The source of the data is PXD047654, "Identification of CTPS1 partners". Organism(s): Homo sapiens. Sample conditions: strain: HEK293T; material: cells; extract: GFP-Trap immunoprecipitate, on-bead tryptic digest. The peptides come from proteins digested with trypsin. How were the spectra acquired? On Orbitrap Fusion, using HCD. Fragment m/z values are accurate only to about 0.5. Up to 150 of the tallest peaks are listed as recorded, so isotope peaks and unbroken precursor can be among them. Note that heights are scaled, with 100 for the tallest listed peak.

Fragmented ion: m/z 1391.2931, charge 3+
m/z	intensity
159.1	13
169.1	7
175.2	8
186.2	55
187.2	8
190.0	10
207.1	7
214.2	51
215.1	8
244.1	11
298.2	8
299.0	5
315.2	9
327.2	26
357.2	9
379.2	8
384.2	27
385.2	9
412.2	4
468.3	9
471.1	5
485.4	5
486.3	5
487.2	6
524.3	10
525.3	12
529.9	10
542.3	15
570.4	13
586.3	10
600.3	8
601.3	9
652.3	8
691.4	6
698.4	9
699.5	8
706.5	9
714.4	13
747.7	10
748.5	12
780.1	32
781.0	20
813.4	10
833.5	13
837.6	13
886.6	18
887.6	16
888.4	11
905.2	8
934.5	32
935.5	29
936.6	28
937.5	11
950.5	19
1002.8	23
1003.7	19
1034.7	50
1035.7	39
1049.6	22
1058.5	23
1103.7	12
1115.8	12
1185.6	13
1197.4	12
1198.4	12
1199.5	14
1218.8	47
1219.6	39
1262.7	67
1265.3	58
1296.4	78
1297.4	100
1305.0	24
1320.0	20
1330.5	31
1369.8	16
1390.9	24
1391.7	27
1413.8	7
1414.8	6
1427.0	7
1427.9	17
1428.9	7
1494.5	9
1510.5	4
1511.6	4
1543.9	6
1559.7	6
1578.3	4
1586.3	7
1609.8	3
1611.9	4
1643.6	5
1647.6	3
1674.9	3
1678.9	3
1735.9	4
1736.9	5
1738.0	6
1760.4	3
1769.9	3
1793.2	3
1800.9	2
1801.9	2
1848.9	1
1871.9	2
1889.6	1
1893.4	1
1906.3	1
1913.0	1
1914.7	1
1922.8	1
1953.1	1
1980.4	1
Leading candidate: no reliable match